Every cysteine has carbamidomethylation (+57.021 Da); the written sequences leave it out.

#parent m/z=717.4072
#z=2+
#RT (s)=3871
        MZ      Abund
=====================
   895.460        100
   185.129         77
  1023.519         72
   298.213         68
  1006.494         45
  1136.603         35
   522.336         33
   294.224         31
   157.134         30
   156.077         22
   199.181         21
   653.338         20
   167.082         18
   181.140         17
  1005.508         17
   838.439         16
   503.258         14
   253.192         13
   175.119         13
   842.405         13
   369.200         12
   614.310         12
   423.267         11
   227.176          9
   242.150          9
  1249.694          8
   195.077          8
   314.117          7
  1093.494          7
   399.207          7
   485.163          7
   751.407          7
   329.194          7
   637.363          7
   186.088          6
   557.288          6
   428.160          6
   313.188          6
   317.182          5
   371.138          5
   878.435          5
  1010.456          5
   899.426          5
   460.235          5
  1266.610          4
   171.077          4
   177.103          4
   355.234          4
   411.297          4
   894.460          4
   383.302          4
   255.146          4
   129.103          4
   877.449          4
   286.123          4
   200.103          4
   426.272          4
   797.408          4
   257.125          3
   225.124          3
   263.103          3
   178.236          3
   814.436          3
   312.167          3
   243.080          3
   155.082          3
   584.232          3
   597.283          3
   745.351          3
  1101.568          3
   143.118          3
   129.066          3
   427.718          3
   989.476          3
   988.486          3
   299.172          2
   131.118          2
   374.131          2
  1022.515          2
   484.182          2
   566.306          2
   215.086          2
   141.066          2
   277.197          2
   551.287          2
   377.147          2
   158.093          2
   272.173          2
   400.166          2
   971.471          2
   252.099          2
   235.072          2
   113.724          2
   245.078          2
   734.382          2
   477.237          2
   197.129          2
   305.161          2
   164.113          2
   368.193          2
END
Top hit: ALLIQGSNDVEIR[+6.0201]
Reliability: very high
Other candidates: none close
Mods: a heavy SILAC label on R13; Elemental formula: C55[13C]6H106N18O21; Matched intensity: 67%; Backbone bonds with an ion: 11 of 12; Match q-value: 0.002; Protein's organism: Homo sapiens; Measured neutral mass: 1432.800 Da
Annotation:
| m/z | ion |
|---|---|
| 157.134 | a2 |
| 158.093 | int. QG-CO |
| 164.113 | y1-NH3 |
| 181.140 | y1 |
| 185.129 | b2 |
| 186.088 | int. QG |
| 199.181 | int. LL-CO |
| 227.176 | int. LL |
| 242.150 | int. IQ |
| 277.197 | y2-NH3 |
| 294.224 | y2 |
| 298.213 | b3 |
| 299.172 | int. IQG |
| 355.234 | int. LIQ |
| 374.131 | int. GSND |
| 383.302 | a4 |
| 411.297 | b4 |
| 423.267 | y3 |
| 503.258 | y9-H2O 2+ |
| 522.336 | y4 |
| 637.363 | y5 |
| 734.382 | y6-NH3 |
| 751.407 | y6 |
| 838.439 | y7 |
| 877.449 | y8-H2O |
| 878.435 | y8-NH3 |
| 895.460 | y8 |
| 1005.508 | y9-H2O |
| 1006.494 | y9-NH3 |
| 1023.519 | y9 |
| 1136.603 | y10 |
| 1249.694 | y11 |

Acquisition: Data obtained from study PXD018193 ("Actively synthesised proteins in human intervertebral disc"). This one is from Homo sapiens. Recorded for this sample: material: nucleus pulposus; clinical group: adolescent idiopathic scoliosis (young, non-degenerated); treatment: ex vivo explant culture with heavy arginine and lysine in hypoxia (1% oxygen); time: 7 days; medium: arginine- and lysine-free alpha-MEM with 10% dialysed FBS, Arg6 and Lys4. Cleavage enzyme: trypsin. MS2 spectra: HCD, acquired on Orbitrap Fusion Lumos.